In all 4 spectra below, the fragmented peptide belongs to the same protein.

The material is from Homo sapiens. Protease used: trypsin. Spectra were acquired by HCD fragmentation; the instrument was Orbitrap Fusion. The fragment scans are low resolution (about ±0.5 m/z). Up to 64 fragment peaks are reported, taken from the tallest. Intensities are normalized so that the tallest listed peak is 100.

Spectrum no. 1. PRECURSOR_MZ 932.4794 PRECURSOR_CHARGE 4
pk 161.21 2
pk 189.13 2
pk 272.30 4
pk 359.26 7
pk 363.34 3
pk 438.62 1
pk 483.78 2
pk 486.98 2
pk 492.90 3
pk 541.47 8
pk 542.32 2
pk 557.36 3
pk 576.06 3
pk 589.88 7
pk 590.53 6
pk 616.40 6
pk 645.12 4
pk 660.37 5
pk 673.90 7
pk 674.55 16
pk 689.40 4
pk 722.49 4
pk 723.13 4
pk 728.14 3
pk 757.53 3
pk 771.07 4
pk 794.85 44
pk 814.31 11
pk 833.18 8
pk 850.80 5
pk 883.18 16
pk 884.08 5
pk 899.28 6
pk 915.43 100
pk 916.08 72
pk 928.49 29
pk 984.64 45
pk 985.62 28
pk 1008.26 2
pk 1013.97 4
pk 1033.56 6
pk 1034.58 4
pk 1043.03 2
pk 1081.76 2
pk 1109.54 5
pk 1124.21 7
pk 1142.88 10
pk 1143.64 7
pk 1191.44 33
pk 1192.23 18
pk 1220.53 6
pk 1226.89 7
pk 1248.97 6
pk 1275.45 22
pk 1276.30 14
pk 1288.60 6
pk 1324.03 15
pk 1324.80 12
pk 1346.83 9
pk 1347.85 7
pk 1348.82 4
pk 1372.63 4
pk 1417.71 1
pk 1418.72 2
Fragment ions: 359.26 = y3 +SPR, 689.40 = y6 +SQD, 1033.56 = y10, 616.40 = y12++ +PT, 1288.60 = y13 +G, 1417.71 = y14 +E, 1142.88 = y22++, 1191.44 = y23++ +P, 794.85 = y23+++, 1226.89 = y24++ +A, 1275.45 = y25++ +P, 1324.03 = y26++ +P, 883.18 = y26+++, 915.43 = y27+++ +P, 189.13 = b2 +TS, 660.37 = b6, 757.53 = b7 +P, 984.64 = b9 +KV, 492.90 = b9++, 1081.76 = b10 +P, 541.47 = b10++, 589.88 = b11++ +P, 1346.83 = b13 +PA, 673.90 = b13++, 1220.53 = b23++, 1248.97 = b24++ +G, 833.18 = b24+++, 161.21 = a2, 985.62 = b9 iso1, 1034.58 = y10 iso1
Proposed peptide: TSTLTRPKVPPPAPPSKPKEAEEGPTGASESQDSPR (firm)

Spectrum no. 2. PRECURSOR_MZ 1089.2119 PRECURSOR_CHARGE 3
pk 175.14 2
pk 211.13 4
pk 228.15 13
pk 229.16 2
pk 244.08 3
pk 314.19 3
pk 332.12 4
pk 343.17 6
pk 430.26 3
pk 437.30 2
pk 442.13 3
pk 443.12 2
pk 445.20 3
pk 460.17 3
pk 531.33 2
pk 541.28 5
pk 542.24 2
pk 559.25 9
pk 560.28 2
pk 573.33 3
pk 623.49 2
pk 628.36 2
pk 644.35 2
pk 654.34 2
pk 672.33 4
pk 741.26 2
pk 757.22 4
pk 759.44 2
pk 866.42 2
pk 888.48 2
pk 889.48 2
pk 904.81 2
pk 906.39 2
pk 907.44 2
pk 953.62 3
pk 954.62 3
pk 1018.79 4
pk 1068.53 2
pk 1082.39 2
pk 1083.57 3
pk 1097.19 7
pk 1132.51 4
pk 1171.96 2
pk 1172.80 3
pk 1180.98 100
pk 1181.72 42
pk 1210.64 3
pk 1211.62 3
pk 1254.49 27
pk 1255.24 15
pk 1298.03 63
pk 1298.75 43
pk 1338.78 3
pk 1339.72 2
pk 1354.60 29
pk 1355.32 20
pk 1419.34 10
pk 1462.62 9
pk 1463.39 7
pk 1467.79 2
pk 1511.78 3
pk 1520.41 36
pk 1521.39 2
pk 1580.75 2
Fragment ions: 175.14 = y1 +R, 437.30 = y3 +YV, 866.42 = y6 +GWW, 953.62 = y7 +S, 1082.39 = y8 +E, 1210.64 = y9 +Q, 1338.78 = y10 +K, 1467.79 = y11 +E, 1580.75 = y12 +L, 1018.79 = y16++, 1180.98 = y20++, 1254.49 = y21++ +F, 1298.03 = y22++ +S, 1354.60 = y23++ +I, 1462.62 = y25++ +SE, 228.15 = b2 +VQ, 343.17 = b3 +D, 430.26 = b4 +S, 559.25 = b5 +E, 672.33 = b6 +I, 759.44 = b7 +S, 906.39 = b8 +F, 211.13 = b2-NH3, 541.28 = b5-H2O, 654.34 = b6-H2O, 741.26 = b7-H2O, 644.35 = a6, 560.28 = b5 iso1, 1211.62 = y9 iso1, 1339.72 = y10 iso1
Proposed peptide: VQDSEISFPAGVEVQVLEKQESGWWYVR (firm)

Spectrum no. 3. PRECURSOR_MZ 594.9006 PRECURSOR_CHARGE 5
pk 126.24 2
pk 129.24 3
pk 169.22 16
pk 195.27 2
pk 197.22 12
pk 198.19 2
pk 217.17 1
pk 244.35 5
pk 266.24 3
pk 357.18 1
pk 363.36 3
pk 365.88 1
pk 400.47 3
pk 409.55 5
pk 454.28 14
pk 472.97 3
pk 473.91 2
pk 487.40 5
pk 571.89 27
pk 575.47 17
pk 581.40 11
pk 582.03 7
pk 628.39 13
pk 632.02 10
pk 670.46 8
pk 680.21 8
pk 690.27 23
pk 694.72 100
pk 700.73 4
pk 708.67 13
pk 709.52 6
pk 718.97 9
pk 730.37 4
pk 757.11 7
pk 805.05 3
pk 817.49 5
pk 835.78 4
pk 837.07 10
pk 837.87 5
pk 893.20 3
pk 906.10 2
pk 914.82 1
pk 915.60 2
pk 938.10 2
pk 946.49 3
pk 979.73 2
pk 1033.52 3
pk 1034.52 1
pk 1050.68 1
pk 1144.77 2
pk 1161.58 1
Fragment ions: 400.47 = y3 +PRK, 487.40 = y4 +S, 244.35 = y4++, 730.37 = y6 +QD, 817.49 = y7 +S, 409.55 = y7++, 946.49 = y8 +E, 1033.52 = y9 +S, 581.40 = y11++ +GA, 632.02 = y12++ +T, 680.21 = y13++ +P, 708.67 = y14++ +G, 472.97 = y14+++, 805.05 = y23+++, 893.20 = y26+++ +PAP, 197.22 = b2 +VP, 718.97 = b22+++, 129.24 = y1-H2O, 694.72 = y20-H2O+++, 169.22 = a2, 266.24 = a3, 628.39 = a7, 1034.52 = y9 iso1
Proposed peptide: VPPPAPPSKPKEAEEGPTGASESQDSPRK (firm)

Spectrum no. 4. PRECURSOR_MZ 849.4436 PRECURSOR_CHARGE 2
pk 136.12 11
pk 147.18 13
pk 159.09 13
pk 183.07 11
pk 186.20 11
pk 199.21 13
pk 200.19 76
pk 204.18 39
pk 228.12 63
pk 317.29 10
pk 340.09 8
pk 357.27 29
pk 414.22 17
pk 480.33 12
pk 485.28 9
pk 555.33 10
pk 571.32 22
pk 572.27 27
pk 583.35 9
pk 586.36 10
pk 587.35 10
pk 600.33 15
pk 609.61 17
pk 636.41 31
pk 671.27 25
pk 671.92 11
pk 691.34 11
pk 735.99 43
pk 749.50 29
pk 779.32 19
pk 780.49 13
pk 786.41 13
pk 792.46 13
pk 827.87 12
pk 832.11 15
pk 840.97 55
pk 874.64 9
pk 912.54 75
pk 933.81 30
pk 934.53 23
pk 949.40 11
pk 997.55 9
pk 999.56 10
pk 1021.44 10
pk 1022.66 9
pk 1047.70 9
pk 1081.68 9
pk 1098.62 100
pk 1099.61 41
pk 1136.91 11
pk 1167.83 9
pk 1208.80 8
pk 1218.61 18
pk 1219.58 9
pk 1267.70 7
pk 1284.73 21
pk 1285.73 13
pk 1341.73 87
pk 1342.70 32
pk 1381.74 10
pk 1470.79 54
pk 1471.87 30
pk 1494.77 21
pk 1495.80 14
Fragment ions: 147.18 = y1 +K, 204.18 = y2 +G, 317.29 = y3 +L, 480.33 = y4 +Y, 636.41 = y5 +R, 749.50 = y6 +I, 912.54 = y7 +Y, 1098.62 = y8 +W, 1284.73 = y9 +W, 1341.73 = y10 +G, 1470.79 = y11 +E, 735.99 = y11++, 792.46 = y12++ +L, 228.12 = b2 +NL, 357.27 = b3 +E, 414.22 = b4 +G, 600.33 = b5 +W, 786.41 = b6 +W, 949.40 = b7 +Y, 1218.61 = b9 +IR, 1381.74 = b10 +Y, 691.34 = b10++, 1494.77 = b11 +L, 186.20 = y2-H2O, 1267.70 = y9-NH3, 340.09 = b3-NH3, 583.35 = b5-NH3, 200.19 = a2, 572.27 = a5, 136.12 = immonium Y, 159.09 = immonium W, 1099.61 = y8 iso1, 1219.58 = b9 iso1, 1285.73 = y9 iso1, 1342.70 = y10 iso1, 1471.87 = y11 iso1, 1495.80 = b11 iso1
Proposed peptide: NLEGWWYIRYLGK (firm)

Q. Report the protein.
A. SH3 and PX domain-containing protein 2A (SH3PXD2A, Q5TCZ1).

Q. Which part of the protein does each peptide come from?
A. NLEGWWYIRYLGK (299-311), TSTLTRPKVPPPAPPSKPKEAEEGPTGASESQDSPR (514-549), VPPPAPPSKPKEAEEGPTGASESQDSPRK (522-550), VQDSEISFPAGVEVQVLEKQESGWWYVR (854-881).

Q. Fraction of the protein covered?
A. That is 78 of 1133 residues, so 7%.